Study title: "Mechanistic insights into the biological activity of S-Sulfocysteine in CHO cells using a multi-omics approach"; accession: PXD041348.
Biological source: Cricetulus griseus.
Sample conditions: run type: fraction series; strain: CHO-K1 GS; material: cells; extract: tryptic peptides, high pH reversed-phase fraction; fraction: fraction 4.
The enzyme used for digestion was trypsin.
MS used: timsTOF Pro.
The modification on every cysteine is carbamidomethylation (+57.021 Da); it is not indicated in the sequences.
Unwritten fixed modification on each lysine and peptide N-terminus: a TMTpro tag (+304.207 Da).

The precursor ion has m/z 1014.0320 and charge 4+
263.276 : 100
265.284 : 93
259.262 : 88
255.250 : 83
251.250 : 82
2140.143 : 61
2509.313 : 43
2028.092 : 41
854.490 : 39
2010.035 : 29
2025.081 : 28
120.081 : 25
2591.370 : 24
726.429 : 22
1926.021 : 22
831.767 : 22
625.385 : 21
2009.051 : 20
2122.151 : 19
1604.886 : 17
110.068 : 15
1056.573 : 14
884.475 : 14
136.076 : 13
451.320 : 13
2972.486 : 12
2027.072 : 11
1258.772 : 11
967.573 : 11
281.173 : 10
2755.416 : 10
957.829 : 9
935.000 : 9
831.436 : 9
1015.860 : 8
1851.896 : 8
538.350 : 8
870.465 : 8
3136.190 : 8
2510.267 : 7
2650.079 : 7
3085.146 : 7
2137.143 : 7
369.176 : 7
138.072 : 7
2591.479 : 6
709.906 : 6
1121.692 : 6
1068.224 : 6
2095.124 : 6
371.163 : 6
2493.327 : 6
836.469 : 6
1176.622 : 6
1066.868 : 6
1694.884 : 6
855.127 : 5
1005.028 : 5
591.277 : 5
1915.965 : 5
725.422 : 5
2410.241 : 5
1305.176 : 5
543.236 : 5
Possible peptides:
1) KGDIVHCWYTGTLPDGTVFDTNIQTSSK (confident)
Modifications: only the fixed ones | Chemical formula: C162[13C]21H285N39[15N]6O55S | Theoretical neutral mass: 4052.1135 Da | Precursor mass error: -3.6 ppm | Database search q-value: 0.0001 | Source protein: peptidylprolyl isomerase (Fkbp3, A0A8C2MYU6) | Position in protein: 127-154 | Precursor neutral mass: 4052.099 Da | Order not shown by the fragments: K1-H6, P14-D15, G16-T17, F19-D20
Matched peaks:
120.08  immonium F
136.08  immonium Y
451.32  y1
538.35  y2
625.39  y3
709.91  b7^2
726.43  y4
836.47  y5-H2O
854.49  y5
870.47  b18^3
884.48  b9^2
935.00  b10^2
957.83  b20^3
967.57  y6
1005.03  b12-H2O^2
1176.62  b15^2
1258.77  b6
1305.18  b18^2
1604.89  b8
1926.02  b11
2009.05  b12-H2O
2010.04  b12-NH3
2027.07  b12
2122.15  b13-H2O
2140.14  b13
2510.27  b17
2591.37  b18-H2O
2972.49  b21